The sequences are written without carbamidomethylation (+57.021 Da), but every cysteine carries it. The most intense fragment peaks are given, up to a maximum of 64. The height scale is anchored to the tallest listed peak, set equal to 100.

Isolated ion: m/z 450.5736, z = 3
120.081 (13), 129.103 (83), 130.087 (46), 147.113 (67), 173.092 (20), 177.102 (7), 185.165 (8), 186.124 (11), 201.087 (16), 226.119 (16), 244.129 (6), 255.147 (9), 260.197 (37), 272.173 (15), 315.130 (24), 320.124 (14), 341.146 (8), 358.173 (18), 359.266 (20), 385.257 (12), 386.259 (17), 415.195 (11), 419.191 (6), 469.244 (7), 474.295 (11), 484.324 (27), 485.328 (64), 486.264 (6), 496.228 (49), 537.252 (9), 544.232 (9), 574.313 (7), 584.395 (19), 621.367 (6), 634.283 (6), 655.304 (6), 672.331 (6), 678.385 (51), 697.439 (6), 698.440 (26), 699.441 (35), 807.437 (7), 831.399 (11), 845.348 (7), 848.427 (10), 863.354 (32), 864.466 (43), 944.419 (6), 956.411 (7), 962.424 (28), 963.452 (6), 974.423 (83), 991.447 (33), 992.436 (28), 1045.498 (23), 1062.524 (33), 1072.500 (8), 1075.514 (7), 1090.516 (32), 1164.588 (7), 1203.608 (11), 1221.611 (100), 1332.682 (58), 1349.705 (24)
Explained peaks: y1 +K = 147.113, y2 +L = 260.197, y3 +V = 359.266, y4 +D = 474.295, y5 +F = 621.367, y6 +G = 678.385, y11 = 1164.588, y12 +G = 1221.611, b2 +KG = 186.124, b4 +GD = 358.173, b5 +K = 486.264, b7 +GE = 672.331, b10 +GFD = 991.447, b10^2 = 496.228, b11 +V = 1090.516, b12 +L = 1203.608, y1-H2O = 129.103, y1-NH3 = 130.087, b3-NH3 = 226.119, b4-NH3 = 341.146, b5-NH3 = 469.244, b7-NH3 = 655.304, b10-NH3 = 974.423, b11-H2O = 1072.500, b11-NH3^2 = 537.252, a10 = 963.452, a11 = 1062.524, parent = 1349.705, DK internal = 244.129, GFD internal = 320.124, GFDV internal = 419.191, immonium F = 120.081
Top hit: KGGDKGEGFDVLK - 0.99
Modifications: none | Formula: C59H96N16O20 | Mass error: +0.2 ppm | Share of listed intensity explained: 58% | Bonds covered: 10 of 12

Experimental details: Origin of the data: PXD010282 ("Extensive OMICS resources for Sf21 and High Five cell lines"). The study covers Spodoptera frugiperda and Trichoplusia ni. Proteolysis was carried out with trypsin. Where isotope peaks gave a fragment's charge, it was converted to its singly charged m/z.